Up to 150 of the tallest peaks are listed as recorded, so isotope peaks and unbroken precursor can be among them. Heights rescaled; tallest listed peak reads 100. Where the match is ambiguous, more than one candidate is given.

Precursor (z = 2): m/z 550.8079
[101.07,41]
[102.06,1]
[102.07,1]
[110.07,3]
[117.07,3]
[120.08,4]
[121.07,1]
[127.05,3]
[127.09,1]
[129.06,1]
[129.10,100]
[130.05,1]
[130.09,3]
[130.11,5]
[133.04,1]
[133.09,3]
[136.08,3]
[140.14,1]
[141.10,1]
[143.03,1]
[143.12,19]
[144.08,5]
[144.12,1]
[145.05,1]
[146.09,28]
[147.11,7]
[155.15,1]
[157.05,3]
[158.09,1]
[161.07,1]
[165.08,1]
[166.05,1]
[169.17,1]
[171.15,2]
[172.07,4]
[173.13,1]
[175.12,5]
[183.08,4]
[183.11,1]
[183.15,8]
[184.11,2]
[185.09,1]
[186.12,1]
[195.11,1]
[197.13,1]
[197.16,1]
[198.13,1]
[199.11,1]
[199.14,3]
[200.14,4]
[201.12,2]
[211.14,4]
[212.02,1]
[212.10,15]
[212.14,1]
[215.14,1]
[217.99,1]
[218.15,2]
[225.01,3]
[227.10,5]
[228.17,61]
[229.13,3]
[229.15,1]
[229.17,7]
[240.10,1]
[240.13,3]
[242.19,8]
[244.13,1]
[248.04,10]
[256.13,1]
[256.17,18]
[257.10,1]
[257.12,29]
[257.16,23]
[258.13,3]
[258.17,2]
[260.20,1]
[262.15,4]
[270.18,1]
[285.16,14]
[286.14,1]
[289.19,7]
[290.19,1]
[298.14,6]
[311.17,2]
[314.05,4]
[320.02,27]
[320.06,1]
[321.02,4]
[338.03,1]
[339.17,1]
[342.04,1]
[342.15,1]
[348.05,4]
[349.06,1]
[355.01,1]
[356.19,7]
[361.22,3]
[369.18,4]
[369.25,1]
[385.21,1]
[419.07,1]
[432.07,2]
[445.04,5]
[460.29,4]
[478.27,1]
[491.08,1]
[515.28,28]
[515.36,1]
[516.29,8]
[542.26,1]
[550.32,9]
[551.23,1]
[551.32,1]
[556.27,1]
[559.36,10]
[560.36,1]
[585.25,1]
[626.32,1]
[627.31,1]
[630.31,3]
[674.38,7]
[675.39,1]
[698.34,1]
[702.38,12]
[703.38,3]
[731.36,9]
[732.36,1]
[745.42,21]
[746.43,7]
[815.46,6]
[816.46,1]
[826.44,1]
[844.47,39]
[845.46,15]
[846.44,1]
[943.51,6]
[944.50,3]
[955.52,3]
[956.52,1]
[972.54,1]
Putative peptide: [Carbamidomethyl]-AQVADVVVSR
Reliability: moderate, 75%
Close rivals: none close
Neutral mass: 1099.601 Da
Interpreted peaks: y1 175.12, y2 262.15, y3 361.22, y4 460.29, y5 559.36, y6 674.38, y7 745.42, y9 972.54, b2 257.12, b3 356.19, b5 542.26, y1-NH3 158.09, y9-NH3 955.52, b2-NH3 240.10, b3-NH3 339.17, a1 101.07, a2 229.13, a1 iso1 102.07, b2 iso1 258.13, y5 iso1 560.36, y6 iso1 675.39, y7 iso1 746.43, y9-NH3 iso1 956.52

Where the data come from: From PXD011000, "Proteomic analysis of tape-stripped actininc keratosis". The sample was taken from Homo sapiens. Conditions of this sample: material: skin stratum corneum (tape strip); clinical group: actinic keratosis lesion. The protease here was trypsin. Instrument and fragmentation method: Q Exactive, HCD.